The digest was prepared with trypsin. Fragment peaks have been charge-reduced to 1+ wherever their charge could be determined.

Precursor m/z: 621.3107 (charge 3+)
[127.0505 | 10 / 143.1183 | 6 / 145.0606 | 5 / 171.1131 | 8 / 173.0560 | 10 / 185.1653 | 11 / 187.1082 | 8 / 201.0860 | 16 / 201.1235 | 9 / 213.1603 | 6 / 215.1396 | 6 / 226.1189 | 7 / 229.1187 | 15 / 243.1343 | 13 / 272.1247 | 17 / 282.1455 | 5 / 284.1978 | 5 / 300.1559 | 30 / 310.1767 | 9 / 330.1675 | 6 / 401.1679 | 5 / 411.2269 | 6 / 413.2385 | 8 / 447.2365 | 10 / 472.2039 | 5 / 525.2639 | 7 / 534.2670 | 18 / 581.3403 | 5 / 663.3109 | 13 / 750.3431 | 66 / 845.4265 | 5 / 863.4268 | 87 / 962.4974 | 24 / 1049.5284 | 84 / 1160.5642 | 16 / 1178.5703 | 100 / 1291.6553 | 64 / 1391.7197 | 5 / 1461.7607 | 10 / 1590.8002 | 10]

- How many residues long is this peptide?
  A total of 17 residues.

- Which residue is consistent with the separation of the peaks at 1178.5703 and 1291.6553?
  The residue mass of leucine or isoleucine (L/I) is 113.0841, which matches the gap of 113.0850.

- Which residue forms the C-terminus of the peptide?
  K, that is, lysine.

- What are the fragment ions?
  143.1183 internal AV-CO
145.0606 a(2)
171.1131 internal AV
173.0560 b(2)
185.1653 internal VI-CO
187.1082 internal SV
201.0860 internal EA
201.1235 internal LS
213.1603 internal VI
215.1396 internal IE-CO
229.1187 internal VE
243.1343 internal IE
272.1247 b(3)
282.1455 internal VEA-H2O
284.1978 internal AVI
300.1559 internal VEA
310.1767 y(2)
330.1675 internal IES
401.1679 b(4)
413.2385 internal EAVI
447.2365 y(3)
472.2039 b(5)
525.2639 y(9)++
534.2670 y(4)
663.3109 y(5)
750.3431 y(6)
863.4268 y(7)
962.4974 y(8)
1049.5284 y(9)
1160.5642 y(10)-H2O
1178.5703 y(10)
1291.6553 y(11)
1461.7607 y(13)
1590.8002 y(14)

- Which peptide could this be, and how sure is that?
  * GDVEAVIESVLSESHYK	99%

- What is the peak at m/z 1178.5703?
  The identity of the m/z 1178.5703 peak is y(10): the last 10 residues (ESVLSESHYK), charge 1+.

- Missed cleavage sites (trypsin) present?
  None.

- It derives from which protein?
  RNA methyltransferase (LOC113506958, A0A7E5WZI3, Trichoplusia ni), residues 206 to 222.